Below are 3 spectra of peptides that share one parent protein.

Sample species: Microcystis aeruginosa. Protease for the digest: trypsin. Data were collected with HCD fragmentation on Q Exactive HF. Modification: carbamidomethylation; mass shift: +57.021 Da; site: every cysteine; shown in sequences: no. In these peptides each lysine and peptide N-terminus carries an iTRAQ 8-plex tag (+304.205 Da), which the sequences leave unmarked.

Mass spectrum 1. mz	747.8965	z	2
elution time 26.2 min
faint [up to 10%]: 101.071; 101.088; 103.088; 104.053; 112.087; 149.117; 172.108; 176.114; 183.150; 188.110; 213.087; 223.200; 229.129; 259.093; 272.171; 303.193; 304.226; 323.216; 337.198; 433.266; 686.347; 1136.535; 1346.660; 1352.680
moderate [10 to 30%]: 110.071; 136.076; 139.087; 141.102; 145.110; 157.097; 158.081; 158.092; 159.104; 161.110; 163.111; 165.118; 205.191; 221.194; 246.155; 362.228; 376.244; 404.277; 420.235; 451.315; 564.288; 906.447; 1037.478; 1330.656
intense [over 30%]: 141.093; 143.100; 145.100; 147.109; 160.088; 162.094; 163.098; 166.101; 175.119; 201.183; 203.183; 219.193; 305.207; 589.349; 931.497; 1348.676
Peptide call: GSDLGGDMVIAR (prob. 99%)
Identified fragments:
m/z 175.119: y1
m/z 246.155: y2
m/z 589.349: y5
m/z 931.497: y9
m/z 362.228: b1
m/z 564.288: b3
m/z 906.447: b7
m/z 1037.478: b8
m/z 1136.535: b9
m/z 158.092: y1-NH3
m/z 229.129: y2-NH3
m/z 104.053: imm(M)
m/z 112.087: imm(R-NH3)

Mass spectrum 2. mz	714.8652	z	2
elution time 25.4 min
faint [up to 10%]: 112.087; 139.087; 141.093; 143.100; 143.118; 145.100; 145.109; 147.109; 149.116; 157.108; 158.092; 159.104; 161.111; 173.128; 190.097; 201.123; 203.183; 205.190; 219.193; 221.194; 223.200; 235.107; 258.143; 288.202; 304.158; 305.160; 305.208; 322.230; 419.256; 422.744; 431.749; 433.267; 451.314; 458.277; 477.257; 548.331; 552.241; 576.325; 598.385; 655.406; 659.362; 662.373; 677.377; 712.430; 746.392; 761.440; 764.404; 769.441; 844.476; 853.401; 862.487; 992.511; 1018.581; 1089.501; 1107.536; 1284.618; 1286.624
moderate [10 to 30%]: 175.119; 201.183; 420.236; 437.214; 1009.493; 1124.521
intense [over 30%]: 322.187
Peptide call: DGVTSIDDFR (prob. 99%)
Identified fragments:
m/z 175.119: y1
m/z 322.187: y2
m/z 437.214: y3
m/z 552.241: y4
m/z 853.401: y7
m/z 1009.493: y9
m/z 420.236: b1
m/z 477.257: b2
m/z 576.325: b3
m/z 677.377: b4
m/z 764.404: b5
m/z 992.511: b7
m/z 1107.536: b8
m/z 157.108: y1-H2O
m/z 158.092: y1-NH3
m/z 305.160: y2-NH3
m/z 659.362: b4-H2O
m/z 746.392: b5-H2O
m/z 548.331: a3
m/z 173.128: int VT-CO
m/z 201.123: int VT
m/z 258.143: int GVT
m/z 112.087: imm(R-NH3)

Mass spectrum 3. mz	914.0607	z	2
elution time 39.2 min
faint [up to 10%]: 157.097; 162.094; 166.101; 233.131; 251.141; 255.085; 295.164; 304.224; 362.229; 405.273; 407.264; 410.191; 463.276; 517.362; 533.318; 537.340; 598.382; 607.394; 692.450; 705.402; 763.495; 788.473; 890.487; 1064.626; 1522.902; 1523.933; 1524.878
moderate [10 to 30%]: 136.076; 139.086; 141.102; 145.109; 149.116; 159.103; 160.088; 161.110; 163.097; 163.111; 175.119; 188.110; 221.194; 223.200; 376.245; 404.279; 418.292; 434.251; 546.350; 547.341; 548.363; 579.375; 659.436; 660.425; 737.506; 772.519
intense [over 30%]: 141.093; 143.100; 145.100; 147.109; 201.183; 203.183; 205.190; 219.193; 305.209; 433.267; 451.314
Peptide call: QILLYEALGAK (prob. 99%)
Identified fragments:
m/z 451.314: y1
m/z 579.375: y3
m/z 692.450: y4
m/z 763.495: y5
m/z 433.267: b1
m/z 546.350: b2
m/z 659.436: b3
m/z 772.519: b4
m/z 1064.626: b6
m/z 405.273: a1
m/z 136.076: imm(Y)
m/z 305.209: cleaved tag

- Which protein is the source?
  Glutamate--tRNA ligase (gltX, B0JY53).

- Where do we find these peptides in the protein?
  GSDLGGDMVIAR (169-180), QILLYEALGAK (223-233), DGVTSIDDFR (255-264).

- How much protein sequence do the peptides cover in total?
  The protein has 480 residues and they cover 33 of them (7%).